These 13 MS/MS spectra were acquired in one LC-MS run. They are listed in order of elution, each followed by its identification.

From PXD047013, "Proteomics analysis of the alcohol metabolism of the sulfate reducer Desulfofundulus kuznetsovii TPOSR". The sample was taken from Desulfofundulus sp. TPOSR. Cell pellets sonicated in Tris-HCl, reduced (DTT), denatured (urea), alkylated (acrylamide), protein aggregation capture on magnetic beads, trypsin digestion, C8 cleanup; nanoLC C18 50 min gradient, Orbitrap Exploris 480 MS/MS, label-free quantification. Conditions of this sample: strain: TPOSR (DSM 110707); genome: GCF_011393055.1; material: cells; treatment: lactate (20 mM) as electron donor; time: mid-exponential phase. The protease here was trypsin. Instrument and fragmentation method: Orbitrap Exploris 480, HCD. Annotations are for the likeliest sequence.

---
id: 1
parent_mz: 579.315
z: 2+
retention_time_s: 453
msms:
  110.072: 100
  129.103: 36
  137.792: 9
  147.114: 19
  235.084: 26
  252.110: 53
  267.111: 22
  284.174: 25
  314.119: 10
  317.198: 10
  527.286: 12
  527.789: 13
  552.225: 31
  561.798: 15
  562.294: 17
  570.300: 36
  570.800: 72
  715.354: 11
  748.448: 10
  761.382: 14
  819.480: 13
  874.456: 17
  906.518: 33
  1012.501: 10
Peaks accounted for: 147.11 y1+ +K, 284.17 y2+ +H, 748.45 y6+, 819.48 y7+ +A, 906.52 y8+ +S, 252.11 b2+ +NH, 761.38 b7+, 874.46 b8+ +L, 129.10 y1-H2O+, 235.08 b2-NH3+, 570.30 precursor-H2O++, 570.80 precursor-NH3++, 110.07 immonium H
Best candidate: NHSATHLLHK
Match confidence: very high, 99%
Modified residues: none | Cleavages seen: 6 of 9 | Measured neutral mass: 1156.615 Da

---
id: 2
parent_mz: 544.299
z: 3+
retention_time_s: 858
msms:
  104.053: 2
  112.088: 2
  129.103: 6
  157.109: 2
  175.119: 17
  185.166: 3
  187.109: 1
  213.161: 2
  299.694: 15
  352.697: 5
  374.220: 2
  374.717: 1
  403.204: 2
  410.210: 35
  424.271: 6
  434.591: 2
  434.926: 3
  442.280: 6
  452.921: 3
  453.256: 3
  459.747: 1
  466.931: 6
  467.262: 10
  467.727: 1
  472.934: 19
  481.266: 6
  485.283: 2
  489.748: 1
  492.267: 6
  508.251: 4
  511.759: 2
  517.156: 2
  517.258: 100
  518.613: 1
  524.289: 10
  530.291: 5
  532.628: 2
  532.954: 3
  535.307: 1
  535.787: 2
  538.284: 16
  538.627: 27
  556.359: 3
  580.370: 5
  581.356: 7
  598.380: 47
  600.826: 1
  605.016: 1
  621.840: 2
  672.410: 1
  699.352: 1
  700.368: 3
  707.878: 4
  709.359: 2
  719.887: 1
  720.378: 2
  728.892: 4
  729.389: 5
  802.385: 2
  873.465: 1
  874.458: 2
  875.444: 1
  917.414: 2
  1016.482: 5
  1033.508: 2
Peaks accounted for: 175.12 y1+ +R, 598.38 y5+, 299.69 y5++, 434.59 y10+++, 472.93 y11+++ +D, 403.20 b6++, 459.75 b7++ +L, 1033.51 b8+ +D, 517.26 b8++, 728.89 b12++, 157.11 y1-H2O+, 581.36 y5-NH3+, 1016.48 b8-NH3+, 508.25 b8-H2O++, 719.89 b12-H2O++, 720.38 b12-NH3++, 187.11 a2+, 538.63 precursor-NH3+++, 424.27 int PVAR, 112.09 immonium R-NH3, 434.93 y10+++ isotope, 729.39 b12++ isotope
Best candidate: VDDRYRLDPVARR
Match confidence: high, 90%
Modified residues: none | Cleavages seen: 6 of 12 | Measured neutral mass: 1629.875 Da

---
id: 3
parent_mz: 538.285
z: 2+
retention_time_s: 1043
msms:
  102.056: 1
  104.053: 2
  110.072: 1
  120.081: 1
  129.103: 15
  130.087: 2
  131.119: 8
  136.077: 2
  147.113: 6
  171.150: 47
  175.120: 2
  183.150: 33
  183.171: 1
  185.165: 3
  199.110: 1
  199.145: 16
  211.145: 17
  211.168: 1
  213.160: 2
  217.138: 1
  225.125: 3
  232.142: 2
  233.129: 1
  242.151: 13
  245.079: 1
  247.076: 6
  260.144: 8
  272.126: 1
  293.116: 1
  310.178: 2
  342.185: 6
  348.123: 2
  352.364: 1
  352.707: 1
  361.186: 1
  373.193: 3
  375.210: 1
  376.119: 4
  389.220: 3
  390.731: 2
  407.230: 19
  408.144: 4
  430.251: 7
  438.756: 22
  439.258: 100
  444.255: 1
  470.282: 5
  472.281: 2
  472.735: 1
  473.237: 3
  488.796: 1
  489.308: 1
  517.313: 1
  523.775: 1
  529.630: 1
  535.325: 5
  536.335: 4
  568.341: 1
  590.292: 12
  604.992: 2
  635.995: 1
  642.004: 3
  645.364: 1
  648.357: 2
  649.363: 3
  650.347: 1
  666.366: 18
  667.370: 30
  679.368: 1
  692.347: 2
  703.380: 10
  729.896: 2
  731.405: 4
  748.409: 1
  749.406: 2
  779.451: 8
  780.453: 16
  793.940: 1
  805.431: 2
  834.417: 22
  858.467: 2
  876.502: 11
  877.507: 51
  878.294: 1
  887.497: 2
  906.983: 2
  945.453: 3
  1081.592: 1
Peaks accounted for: 175.12 y1+ +R, 232.14 y2+ +G, 361.19 y3+ +E, 590.29 y5+ +TQ, 703.38 y6+ +I, 834.42 y7+ +M, 242.15 b2+ +LQ, 373.19 b3+ +M, 945.45 y8-NH3+, 472.74 y8-H2O++, 225.13 b2-NH3+, 102.06 immonium E, 104.05 immonium M
Best candidate: LQMITQEGR
Match confidence: high, 90%
Modified residues: none | Cleavages seen: 6 of 8 | Protein match: Threonine synthase (SAMN02745219_00187, A0A1M6ALV0) | Measured neutral mass: 1074.555 Da
Probable second peptide in the scan: VVPIMKPYK [z=2] - 147.11 y1+, 199.15 b2+, 310.18 y2+, 407.23 y3+, 535.33 y4+, 666.37 y5+, 779.45 y6+, 876.50 y7+

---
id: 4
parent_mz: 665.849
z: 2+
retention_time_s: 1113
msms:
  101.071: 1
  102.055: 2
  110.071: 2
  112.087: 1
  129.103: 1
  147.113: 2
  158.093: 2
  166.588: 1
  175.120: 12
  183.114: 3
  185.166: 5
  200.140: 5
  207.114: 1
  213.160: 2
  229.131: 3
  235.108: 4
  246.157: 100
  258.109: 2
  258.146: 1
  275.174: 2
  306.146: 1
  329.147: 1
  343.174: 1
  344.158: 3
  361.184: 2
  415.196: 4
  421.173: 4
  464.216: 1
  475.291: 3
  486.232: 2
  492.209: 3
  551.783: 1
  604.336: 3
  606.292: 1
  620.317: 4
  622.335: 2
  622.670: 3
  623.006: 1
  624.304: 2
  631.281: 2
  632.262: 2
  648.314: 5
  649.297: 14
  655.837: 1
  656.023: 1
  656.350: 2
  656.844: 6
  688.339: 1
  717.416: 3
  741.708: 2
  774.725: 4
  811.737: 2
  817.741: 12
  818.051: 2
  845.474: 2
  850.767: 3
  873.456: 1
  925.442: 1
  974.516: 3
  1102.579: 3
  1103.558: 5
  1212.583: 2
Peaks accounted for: 147.11 y1+ +K, 275.17 y2+ +Q, 475.29 y4+ +SI, 604.34 y5+ +E, 717.42 y6+ +I, 845.47 y7+ +Q, 974.52 y8+ +E, 1103.56 y9+ +E, 129.10 y1-H2O+, 258.15 y2-NH3+, 925.44 b8-H2O+, 101.07 a1+, 200.14 a2+, 656.84 precursor-H2O++, 102.06 immonium E
Best candidate: QVEEQIESIQK
Match confidence: high, 90%
Modified residues: none | Cleavages seen: 8 of 10 | Protein match: CRISPR-associated endonuclease Cas1 (cas1, A0A1M6MFC4) | Measured neutral mass: 1329.683 Da

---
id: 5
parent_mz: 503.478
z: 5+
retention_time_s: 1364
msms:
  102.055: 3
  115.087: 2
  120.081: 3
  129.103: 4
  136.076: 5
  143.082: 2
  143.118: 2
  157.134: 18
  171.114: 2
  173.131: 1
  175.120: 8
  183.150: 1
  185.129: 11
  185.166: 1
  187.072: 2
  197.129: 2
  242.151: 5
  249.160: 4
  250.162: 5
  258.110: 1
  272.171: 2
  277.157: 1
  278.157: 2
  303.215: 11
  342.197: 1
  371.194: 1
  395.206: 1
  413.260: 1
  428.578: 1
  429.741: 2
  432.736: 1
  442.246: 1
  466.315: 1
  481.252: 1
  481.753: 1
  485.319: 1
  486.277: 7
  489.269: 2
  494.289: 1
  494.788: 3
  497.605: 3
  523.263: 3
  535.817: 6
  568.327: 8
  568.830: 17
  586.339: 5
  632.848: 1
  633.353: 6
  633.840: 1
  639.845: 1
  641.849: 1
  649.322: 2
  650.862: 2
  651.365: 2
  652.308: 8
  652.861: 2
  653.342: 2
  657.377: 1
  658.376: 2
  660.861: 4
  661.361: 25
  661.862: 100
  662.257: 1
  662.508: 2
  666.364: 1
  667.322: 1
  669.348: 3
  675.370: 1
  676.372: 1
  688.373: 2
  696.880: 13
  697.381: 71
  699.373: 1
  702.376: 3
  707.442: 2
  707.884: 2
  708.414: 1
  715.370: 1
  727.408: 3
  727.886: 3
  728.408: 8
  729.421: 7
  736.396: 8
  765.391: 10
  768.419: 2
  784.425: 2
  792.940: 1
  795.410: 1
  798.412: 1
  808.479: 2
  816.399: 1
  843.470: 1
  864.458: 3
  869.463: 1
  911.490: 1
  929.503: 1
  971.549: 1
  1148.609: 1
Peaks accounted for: 175.12 y1+ +R, 303.22 y2+ +K, 278.16 y4++ +HD, 429.74 y6++ +FR, 971.55 y7+ +L, 486.28 y7++, 535.82 y8++ +V, 586.34 y9++ +T, 650.86 y10++ +E, 707.88 y11++ +N, 736.40 y12++ +G, 792.94 y13++ +L, 843.47 y14++ +T, 171.11 b2+ +IG, 715.37 b7+, 929.50 b9+ +LT, 699.37 b19+++, 641.85 y10-H2O++, 727.89 y12-NH3++, 784.43 y13-NH3++, 911.49 b9-H2O+, 143.12 a2+, 102.06 immonium E, 120.08 immonium F, 651.37 y10++ isotope
Best candidate: IGTGEKELTLGNETVLFRHDKR
Match confidence: high, 90%
Modified residues: none | Cleavages seen: 15 of 21 | Protein match: CO-methylating acetyl-CoA synthase corrinoid iron-sulfur protein large subunit (SAMN02745219_00979, A0A1M6DNA6) | Measured neutral mass: 2512.354 Da

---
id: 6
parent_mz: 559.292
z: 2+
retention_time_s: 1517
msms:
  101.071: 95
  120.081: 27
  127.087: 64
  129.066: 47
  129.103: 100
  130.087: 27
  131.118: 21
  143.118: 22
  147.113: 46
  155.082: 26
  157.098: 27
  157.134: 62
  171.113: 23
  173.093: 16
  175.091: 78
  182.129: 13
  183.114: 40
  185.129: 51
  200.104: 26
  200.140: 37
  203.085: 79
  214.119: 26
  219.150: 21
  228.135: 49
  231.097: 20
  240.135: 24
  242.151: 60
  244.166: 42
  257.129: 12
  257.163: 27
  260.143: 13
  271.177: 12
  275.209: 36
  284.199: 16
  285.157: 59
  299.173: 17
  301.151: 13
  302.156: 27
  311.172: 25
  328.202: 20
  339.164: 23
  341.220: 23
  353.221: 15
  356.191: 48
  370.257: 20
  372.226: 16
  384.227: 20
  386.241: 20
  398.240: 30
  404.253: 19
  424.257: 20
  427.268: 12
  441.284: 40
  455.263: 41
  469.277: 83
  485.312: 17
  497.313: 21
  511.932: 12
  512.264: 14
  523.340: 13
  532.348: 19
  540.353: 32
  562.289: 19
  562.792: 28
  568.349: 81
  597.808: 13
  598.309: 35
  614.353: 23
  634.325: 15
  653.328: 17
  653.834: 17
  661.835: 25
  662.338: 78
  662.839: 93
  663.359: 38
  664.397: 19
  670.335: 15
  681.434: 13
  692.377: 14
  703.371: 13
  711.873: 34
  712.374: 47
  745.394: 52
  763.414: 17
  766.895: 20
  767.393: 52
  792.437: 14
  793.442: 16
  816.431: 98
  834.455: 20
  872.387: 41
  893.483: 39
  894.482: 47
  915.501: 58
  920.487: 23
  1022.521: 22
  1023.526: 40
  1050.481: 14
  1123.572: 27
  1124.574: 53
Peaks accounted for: 147.11 y1+ +K, 244.17 y2+ +P, 372.23 y4+ +GA, 485.31 y5+ +L, 614.35 y6+ +E, 745.39 y7+ +M, 816.43 y8+ +A, 915.50 y9+ +V, 203.09 b2+ +AM, 302.16 b3+ +V, 129.10 y1-H2O+, 130.09 y1-NH3+, 175.09 a2+
Best candidate: AMVAMELGAPK
Match confidence: very high, 99%
Modified residues: none | Cleavages seen: 8 of 10 | Protein match: Precorrin-8X methylmutase /cobalt-precorrin 8 methylmutase (SAMN02745219_00947, A0A1M6DKG9) | Measured neutral mass: 1116.569 Da
Probable second peptide in the scan: LAGGVAVIQVGAATETEMKEKK [z=4] - 185.13 b2+, 242.15 b3+, 275.21 y2+, 299.17 b4+, 398.24 b5+, 404.25 y3+, 469.28 b6+, 532.35 y4+, 568.35 b7+, 681.43 b8+, 893.48 y7+, 1022.52 y8+, 1123.57 y9+

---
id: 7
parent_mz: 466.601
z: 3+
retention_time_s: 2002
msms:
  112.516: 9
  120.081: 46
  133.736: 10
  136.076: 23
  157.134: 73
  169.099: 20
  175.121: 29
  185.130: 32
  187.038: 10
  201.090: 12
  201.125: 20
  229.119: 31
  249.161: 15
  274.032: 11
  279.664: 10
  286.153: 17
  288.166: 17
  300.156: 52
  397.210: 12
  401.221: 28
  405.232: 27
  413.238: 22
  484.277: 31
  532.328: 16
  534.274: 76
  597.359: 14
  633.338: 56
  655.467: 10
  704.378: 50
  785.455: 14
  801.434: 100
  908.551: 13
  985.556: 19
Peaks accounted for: 175.12 y1+ +R, 405.23 y3+ +MV, 534.27 y4+ +E, 633.34 y5+ +V, 704.38 y6+ +A, 801.43 y7+ +P, 401.22 y7++, 985.56 y9+ +AL, 185.13 b2+ +AI, 413.24 b4+ +VE, 484.28 b5+ +A, 597.36 b6+ +L, 157.13 a2+, 169.10 int PA, 201.09 int EA, 201.13 int VE-CO, 229.12 int VE, 300.16 int VEA, 397.21 int PAVE
Best candidate: AIVEALPAVEMVR
Match confidence: very high, 99%
Modified residues: none | Cleavages seen: 9 of 12 | Protein match: Glutamate-1-semialdehyde 2,1-aminomutase (hemL, A0A1M6L7K0) | Measured neutral mass: 1396.781 Da

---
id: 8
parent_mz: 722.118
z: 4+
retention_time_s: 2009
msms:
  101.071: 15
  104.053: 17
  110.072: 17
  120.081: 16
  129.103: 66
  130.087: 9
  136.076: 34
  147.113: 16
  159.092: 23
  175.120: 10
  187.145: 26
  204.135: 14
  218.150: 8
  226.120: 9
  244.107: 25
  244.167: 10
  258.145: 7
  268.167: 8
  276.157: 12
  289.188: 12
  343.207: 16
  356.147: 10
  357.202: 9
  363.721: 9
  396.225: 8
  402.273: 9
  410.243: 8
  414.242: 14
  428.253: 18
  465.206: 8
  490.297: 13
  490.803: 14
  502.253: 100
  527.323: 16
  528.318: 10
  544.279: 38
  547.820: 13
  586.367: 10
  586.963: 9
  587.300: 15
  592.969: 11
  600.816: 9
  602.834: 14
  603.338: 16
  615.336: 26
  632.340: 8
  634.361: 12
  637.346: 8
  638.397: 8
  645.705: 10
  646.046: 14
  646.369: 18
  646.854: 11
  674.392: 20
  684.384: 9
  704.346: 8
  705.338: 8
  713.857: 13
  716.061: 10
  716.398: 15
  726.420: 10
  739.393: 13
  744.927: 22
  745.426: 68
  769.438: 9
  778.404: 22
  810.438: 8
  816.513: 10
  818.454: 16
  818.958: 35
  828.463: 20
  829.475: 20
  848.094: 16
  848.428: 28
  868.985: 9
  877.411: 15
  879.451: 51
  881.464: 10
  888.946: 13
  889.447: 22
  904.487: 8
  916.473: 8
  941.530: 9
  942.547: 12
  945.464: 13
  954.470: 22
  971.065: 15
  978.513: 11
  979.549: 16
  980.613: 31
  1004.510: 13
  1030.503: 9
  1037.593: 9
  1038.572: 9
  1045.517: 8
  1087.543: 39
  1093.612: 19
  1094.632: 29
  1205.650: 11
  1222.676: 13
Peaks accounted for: 147.11 y1+ +K, 276.16 y2+ +E, 502.25 y4+ +PE, 615.34 y5+ +I, 778.40 y6+ +Y, 879.45 y7+ +T, 978.51 y8+ +V, 490.30 b4+, 726.42 b6+ +VH, 363.72 b6++, 414.24 b7++ +T, 739.39 b12++, 888.95 b15++ +PDS, 592.97 b15+++, 954.47 b16++ +M, 129.10 y1-H2O+, 130.09 y1-NH3+, 258.15 y2-H2O+, 810.44 b7-NH3+, 637.35 b11-H2O++, 945.46 b16-H2O++, 1045.52 b18-H2O++, 187.15 a2+, 356.15 int PEE, 104.05 immonium M, 110.07 immonium H, 120.08 immonium F, 136.08 immonium Y, 159.09 immonium W, 889.45 b15++ isotope
Best candidate: TLKFVHTPMVHWPDSMVTYIPEEK
Match confidence: very high, 99%
Modified residues: none | Cleavages seen: 12 of 23 | Measured neutral mass: 2884.443 Da

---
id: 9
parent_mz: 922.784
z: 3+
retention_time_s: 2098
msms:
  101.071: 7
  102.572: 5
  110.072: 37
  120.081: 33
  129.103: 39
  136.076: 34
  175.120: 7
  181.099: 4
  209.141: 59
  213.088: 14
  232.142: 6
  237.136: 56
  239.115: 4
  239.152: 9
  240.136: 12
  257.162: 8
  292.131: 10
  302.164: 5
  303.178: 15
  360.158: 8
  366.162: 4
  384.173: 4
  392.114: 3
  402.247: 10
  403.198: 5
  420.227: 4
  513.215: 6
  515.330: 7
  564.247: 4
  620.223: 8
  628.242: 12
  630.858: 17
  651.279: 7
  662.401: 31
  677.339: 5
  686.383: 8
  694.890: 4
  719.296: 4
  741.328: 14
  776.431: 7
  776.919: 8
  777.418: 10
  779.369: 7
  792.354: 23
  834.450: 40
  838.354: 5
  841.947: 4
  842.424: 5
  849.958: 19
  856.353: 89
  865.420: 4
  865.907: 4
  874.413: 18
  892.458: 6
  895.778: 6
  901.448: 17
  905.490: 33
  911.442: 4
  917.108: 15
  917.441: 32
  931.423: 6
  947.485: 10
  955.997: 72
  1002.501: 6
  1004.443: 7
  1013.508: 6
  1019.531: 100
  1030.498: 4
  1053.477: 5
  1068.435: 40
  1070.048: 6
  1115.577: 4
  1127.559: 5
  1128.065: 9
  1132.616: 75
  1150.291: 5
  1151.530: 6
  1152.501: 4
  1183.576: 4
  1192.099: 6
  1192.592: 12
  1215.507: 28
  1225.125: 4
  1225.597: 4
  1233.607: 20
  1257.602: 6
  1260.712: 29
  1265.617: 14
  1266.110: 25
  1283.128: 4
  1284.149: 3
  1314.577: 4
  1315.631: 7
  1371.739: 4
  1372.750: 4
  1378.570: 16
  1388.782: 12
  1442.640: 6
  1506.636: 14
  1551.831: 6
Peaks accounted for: 175.12 y1+ +R, 232.14 y2+ +G, 303.18 y3+ +A, 402.25 y4+ +V, 515.33 y5+ +I, 662.40 y6+ +F, 834.45 y8+ +GD, 905.49 y9+ +A, 1019.53 y10+ +N, 1132.62 y11+ +I, 1260.71 y12+ +K, 630.86 y12++, 1388.78 y13+ +Q, 694.89 y13++, 1551.83 y14+ +Y, 776.43 y14++, 849.96 y15++ +F, 956.00 y17++ +PD, 1013.51 y18++ +D, 1070.05 y19++ +L, 1127.56 y20++ +D, 1192.10 y21++ +E, 1265.62 y22++ +M[Oxidation], 237.14 b2+ +HV, 384.17 b3+ +M[Oxidation], 513.22 b4+ +E, 628.24 b5+ +D, 741.33 b6+ +L, 856.35 b7+ +D, 1068.44 b9+ +PD, 1215.51 b10+ +F, 1378.57 b11+ +Y, 1506.64 b12+ +Q, 874.41 b14++ +KI, 931.42 b15++ +N, 1002.50 y10-NH3+, 1115.58 y11-NH3+, 1371.74 y13-NH3+, 686.38 y13-NH3++, 947.49 y17-NH3++, 1183.58 y21-NH3++, 1233.61 y22-CH4SO++, 366.16 b3-H2O+, 564.25 b5-CH4SO+, 792.35 b7-CH4SO+, 838.35 b7-H2O+, 1004.44 b9-CH4SO+, 1314.58 b11-CH4SO+, 209.14 a2+, 901.45 precursor-CH4SO+++, 917.11 precursor-NH3+++, 213.09 int DP, 257.16 int QK, 292.13 int YQ, 360.16 int PDF, 392.11 int M[Oxidation]ED, 420.23 int YQK, 651.28 int PDFYQ, 101.07 immonium Q, 110.07 immonium H, 120.08 immonium F, 136.08 immonium Y, 917.44 precursor-NH3+++ isotope, 1128.07 y20++ isotope, 1192.59 y21++ isotope, 1266.11 y22++ isotope, 1372.75 y13-NH3+ isotope
Best candidate: HVM[Oxidation]EDLDPDFYQKINAGDFIVAGR
Match confidence: very high, 99%
Modified residues: oxidation on M3 | Cleavages seen: 20 of 23 | Protein match: 3-isopropylmalate dehydratase small subunit (leuD, A0A1M6IT39) | Measured neutral mass: 2765.330 Da

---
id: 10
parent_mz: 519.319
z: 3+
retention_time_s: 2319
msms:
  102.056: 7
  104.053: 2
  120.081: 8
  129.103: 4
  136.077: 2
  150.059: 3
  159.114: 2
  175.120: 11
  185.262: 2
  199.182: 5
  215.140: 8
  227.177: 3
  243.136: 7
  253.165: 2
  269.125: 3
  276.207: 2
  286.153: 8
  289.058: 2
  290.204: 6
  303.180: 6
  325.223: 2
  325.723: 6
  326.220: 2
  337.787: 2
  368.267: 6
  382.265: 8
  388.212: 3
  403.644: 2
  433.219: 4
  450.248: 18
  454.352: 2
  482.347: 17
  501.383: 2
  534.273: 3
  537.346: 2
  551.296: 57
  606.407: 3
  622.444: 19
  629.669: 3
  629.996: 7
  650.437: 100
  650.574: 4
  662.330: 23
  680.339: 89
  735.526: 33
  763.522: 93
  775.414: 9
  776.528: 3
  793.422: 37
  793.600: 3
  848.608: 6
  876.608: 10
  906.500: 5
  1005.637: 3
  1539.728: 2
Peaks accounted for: 175.12 y1+ +R, 303.18 y2+ +Q, 450.25 y3+ +F, 551.30 y4+ +T, 680.34 y5+ +E, 793.42 y6+ +L, 906.50 y7+ +L, 482.35 b4+, 290.20 b5++ +P, 650.44 b6+ +A, 325.72 b6++, 763.52 b7+ +L, 382.27 b7++, 876.61 b8+ +L, 286.15 y2-NH3+, 433.22 y3-NH3+, 534.27 y4-NH3+, 662.33 y5-H2O+, 775.41 y6-H2O+, 388.21 y6-H2O++, 253.17 b2-NH3+, 454.35 a4+, 622.44 a6+, 735.53 a7+, 848.61 a8+, 199.18 int LL-CO, 215.14 int LE-CO, 227.18 int LL, 243.14 int LE, 102.06 immonium E, 120.08 immonium F
Best candidate: LRVLPALLETFQR
Match confidence: very high, 99%
Modified residues: none | Cleavages seen: 9 of 12 | Protein match: Pimeloyl-ACP methyl ester carboxylesterase (SAMN02745219_00895, A0A1M6DFB6) | Measured neutral mass: 1554.935 Da

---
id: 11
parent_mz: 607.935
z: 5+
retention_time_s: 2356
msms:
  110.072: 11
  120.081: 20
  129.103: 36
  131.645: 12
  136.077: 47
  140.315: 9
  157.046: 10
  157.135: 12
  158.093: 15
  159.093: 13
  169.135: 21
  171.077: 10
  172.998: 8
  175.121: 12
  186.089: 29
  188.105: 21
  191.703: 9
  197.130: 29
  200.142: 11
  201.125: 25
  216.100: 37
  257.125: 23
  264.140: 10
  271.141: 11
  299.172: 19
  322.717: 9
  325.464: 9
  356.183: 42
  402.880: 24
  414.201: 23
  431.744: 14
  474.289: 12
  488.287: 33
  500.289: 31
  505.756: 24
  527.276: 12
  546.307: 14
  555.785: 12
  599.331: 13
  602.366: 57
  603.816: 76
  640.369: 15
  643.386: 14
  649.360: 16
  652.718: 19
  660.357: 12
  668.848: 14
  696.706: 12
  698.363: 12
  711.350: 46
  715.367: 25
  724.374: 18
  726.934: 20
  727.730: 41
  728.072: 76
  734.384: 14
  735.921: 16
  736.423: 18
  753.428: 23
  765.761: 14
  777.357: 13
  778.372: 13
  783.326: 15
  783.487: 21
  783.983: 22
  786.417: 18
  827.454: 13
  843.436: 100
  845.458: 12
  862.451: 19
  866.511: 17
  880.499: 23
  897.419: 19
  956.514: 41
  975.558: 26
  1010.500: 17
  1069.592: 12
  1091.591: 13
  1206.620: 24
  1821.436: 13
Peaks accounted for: 175.12 y1+ +R, 527.28 y5+, 264.14 y5++, 711.35 y7+ +PS, 356.18 y7++, 897.42 y9+ +AD, 1010.50 y10+ +I, 505.76 y10++, 1206.62 y12+ +PV, 603.82 y12++, 402.88 y12+++, 660.36 y13++ +L, 727.73 y21+++, 216.10 b2+ +NT, 158.09 y1-NH3+, 724.37 b7-H2O+, 188.11 a2+, 299.17 int INA, 414.20 int DINA, 110.07 immonium H
Best candidate: NTLDINAIPAVKELSHLPVIADPSHGTGR
Match confidence: high, 90%
Modified residues: none | Cleavages seen: 9 of 28 | Measured neutral mass: 3034.639 Da
Probable second peptide in the scan: NAAILAAQIIGATNPEVR [z=3] - 186.09 b2+, 257.13 b3+, 753.43 b8+, 786.42 y7+, 843.44 y8+, 866.51 b9+, 956.51 y9+

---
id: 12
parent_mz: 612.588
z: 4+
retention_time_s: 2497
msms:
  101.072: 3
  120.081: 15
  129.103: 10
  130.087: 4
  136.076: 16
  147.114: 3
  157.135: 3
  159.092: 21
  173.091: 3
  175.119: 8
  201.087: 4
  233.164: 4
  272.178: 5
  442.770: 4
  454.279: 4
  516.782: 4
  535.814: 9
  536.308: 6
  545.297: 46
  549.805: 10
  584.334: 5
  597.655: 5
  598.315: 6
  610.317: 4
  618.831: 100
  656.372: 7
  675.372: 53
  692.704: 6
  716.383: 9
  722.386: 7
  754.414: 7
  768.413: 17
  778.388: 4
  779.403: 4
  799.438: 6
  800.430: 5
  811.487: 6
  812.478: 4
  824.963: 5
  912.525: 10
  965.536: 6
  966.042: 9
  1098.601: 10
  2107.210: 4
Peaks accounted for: 175.12 y1+ +R, 656.37 y6+, 812.48 y7+ +R, 516.78 y9++ +GY, 545.30 y10++ +G, 618.83 y11++ +F, 675.37 y12++ +I, 768.41 y13++ +W, 824.96 y14++ +L, 965.54 y17++ +PLA, 799.44 b7+, 912.53 b8+ +L, 1098.60 b9+ +W, 549.81 b9++, 610.32 y11-NH3++, 120.08 immonium F, 136.08 immonium Y, 159.09 immonium W, 966.04 y17++ isotope
Best candidate: YPEKPLALWIFGGYRPELAAR
Match confidence: very high, 99%
Modified residues: none | Cleavages seen: 10 of 20 | Protein match: Acetyltransferase (SAMN02745219_00380, A0A1M6BBU5) | Measured neutral mass: 2446.323 Da

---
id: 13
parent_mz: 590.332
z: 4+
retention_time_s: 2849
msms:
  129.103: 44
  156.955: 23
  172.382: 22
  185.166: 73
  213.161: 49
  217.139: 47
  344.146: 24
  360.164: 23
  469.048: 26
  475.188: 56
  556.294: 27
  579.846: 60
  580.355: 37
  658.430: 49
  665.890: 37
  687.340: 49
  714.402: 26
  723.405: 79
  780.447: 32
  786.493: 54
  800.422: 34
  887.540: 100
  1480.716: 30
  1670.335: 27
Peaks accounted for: 658.43 y7+, 786.49 y8+ +Q, 887.54 y9+ +T, 579.85 y12++ +GTI, 665.89 y14++ +TA, 723.41 y15++ +D, 213.16 b2+ +VI, 687.34 b6+, 800.42 b7+ +I, 129.10 y1-H2O+, 714.40 y15-H2O++, 185.17 a2+, 344.15 int IDD, 475.19 int MIDD
Best candidate: VIMIDDIIDTAGTITQGAAALKK
Match confidence: high, 90%
Modified residues: none | Cleavages seen: 9 of 22 | Protein match: Ribose-phosphate pyrophosphokinase (prs, A0A1M6CUL5) | Measured neutral mass: 2357.299 Da